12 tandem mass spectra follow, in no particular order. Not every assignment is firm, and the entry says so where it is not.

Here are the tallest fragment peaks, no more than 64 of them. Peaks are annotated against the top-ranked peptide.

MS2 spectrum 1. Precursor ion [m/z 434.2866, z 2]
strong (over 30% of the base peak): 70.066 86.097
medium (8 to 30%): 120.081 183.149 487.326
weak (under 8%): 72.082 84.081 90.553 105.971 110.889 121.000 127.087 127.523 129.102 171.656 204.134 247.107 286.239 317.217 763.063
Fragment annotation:
* 204.13 = y2 +GK
* 317.22 = y3 +I
* 487.33 = y5 +GL
* 129.10 = y1-H2O
* 70.07 = imm. P
* 84.08 = imm. K-NH3
* 86.10 = imm. L/I
Ranking:
  LGPLGLIGK (prob. 65%)
  none of these (prob. 35%)

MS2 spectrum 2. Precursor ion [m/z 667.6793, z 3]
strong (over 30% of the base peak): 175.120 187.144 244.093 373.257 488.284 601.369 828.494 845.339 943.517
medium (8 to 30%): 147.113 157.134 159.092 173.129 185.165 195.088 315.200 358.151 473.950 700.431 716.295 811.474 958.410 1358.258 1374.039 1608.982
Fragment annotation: no assignments
Ranking: not identified

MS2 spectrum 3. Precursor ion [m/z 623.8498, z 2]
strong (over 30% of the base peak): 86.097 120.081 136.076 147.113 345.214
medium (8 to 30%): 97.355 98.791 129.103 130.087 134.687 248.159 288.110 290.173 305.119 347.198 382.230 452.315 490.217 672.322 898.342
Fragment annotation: no assignments
Ranking: no confident match

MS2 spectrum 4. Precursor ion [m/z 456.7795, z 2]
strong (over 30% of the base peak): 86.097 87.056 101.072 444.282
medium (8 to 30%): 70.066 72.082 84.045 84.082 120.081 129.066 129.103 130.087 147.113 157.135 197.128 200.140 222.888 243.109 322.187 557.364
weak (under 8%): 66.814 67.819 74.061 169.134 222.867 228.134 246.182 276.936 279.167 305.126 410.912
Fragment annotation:
* 147.11 = y1 +K
* 246.18 = y2 +V
* 444.28 = y4 +PT
* 557.36 = y5 +L
* 129.07 = b2 +GA
* 243.11 = b3 +N
* 129.10 = y1-H2O
* 130.09 = y1-NH3
* 101.07 = a2
* 200.14 = int. NL-CO
* 228.13 = int. NL
* 70.07 = imm. P
* 72.08 = imm. V
* 74.06 = imm. T
* 84.08 = imm. K-NH3
* 86.10 = imm. L/I
* 87.06 = imm. N
Ranking:
  GANLLPTVK (prob. 90%)
Matched intensity: 78% | Cleavages seen: 6 of 8 | Protein match: Protein kinase domain-containing protein (SMACR_08748, A0A8S9A1P5) | Organism: Sordaria macrospora

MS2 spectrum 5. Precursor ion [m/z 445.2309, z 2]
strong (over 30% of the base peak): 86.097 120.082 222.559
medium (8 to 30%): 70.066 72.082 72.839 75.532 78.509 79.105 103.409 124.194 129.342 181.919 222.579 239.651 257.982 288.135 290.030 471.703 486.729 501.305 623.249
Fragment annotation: no assignments
Ranking: unassigned

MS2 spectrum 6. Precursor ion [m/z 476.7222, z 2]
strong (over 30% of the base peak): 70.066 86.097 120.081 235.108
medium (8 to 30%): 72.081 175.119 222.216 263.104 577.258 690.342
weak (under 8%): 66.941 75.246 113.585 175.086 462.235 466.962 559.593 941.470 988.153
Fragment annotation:
* 175.12 = y1 +R
* 462.24 = y4 +DAT
* 577.26 = y5 +D
* 690.34 = y6 +I
* 263.10 = b2 +FD
* 235.11 = a2
* 86.10 = imm. L/I
* 120.08 = imm. F
Ranking:
  FDIDDATR (prob. 85%)
  none of these (prob. 15%)
Matched intensity: 73% | Cleavages seen: 4 of 7 | Protein match: Methyltransferase (SMACR_07617, A0A8S8ZZH8) | Organism: Sordaria macrospora

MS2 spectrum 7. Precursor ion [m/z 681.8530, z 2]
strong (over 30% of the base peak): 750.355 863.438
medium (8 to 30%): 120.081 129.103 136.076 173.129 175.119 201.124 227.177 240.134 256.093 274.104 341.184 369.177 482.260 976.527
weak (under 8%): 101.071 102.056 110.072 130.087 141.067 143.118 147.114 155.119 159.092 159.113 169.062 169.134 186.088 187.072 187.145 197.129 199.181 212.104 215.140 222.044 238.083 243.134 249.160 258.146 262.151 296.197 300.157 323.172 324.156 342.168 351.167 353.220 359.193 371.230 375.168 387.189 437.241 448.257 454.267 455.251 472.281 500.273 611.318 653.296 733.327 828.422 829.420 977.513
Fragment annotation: no assignments
Ranking: not identified

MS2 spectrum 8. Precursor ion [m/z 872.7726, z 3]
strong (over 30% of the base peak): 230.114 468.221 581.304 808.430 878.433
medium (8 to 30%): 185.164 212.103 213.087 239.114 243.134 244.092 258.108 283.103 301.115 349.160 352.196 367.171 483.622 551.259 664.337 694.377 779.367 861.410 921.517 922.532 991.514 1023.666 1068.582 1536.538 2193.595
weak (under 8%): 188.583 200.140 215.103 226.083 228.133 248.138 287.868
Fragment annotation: no assignments
Ranking: not identified

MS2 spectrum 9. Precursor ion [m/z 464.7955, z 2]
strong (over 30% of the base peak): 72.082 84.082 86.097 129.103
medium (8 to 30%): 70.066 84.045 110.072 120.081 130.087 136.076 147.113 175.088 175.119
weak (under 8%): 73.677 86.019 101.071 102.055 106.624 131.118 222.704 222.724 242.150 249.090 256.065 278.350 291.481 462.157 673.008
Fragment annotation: no assignments
Ranking: unidentified

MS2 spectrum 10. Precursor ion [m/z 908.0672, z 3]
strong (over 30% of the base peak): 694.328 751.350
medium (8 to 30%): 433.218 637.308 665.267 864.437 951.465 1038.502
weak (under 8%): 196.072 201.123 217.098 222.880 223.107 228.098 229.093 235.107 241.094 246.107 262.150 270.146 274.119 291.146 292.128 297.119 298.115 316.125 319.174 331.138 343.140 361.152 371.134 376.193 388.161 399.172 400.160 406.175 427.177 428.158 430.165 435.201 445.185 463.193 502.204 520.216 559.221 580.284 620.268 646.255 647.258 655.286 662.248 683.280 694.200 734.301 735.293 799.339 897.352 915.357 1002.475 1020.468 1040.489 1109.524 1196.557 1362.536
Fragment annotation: no assignments
Ranking: unknown

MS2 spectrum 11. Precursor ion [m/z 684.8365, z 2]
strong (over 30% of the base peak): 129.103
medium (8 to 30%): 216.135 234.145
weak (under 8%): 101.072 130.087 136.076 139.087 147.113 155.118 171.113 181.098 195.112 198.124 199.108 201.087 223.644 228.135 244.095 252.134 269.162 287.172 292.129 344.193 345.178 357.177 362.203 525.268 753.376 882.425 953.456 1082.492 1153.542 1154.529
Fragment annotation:
* 147.11 = y1 +K
* 1153.54 = y10
* 216.14 = b2 +KS
* 129.10 = y1-H2O
* 130.09 = y1-NH3
* 198.12 = b2-H2O
* 199.11 = b2-NH3
Ranking:
  KSFTSDSDTPRK (prob. 40%)
  none of these (prob. 60%)

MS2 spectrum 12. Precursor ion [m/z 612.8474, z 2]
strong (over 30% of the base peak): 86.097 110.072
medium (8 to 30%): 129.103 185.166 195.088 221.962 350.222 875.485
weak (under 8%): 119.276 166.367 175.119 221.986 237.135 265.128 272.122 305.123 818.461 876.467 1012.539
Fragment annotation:
* 818.46 = y7
* 875.49 = y8 +G
* 1012.54 = y9 +H
* 350.22 = b3 +IVH
* 129.10 = y1-H2O
* 185.17 = a2
* 195.09 = int. HG
* 237.14 = int. VH
* 86.10 = imm. L/I
* 110.07 = imm. H
Ranking:
  IVHGGDFVRPK (prob. 40%)
  none of these (prob. 60%)

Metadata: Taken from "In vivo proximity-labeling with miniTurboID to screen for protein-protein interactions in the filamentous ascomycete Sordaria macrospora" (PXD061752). Biological source: Sordaria macrospora. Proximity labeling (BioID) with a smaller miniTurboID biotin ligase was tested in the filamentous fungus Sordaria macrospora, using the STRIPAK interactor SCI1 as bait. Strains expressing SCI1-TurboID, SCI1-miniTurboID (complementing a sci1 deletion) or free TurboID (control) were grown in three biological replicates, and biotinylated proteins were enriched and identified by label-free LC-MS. Mycelium grown 3 days in BMM, biotin pulse; lysis, Strep-Tactin affinity capture of biotinylated proteins, SDS-PAGE, in-gel trypsin digestion, C18 StageTips; nanoLC C18 on Q Exactive HF, data-dependent top10 HCD; MaxQuant LFQ. Proteins were proteolysed with trypsin. The mass spectrometer used for acquisition was Q Exactive HF. Fragments with a clear isotope pattern were recalculated as singly charged ions.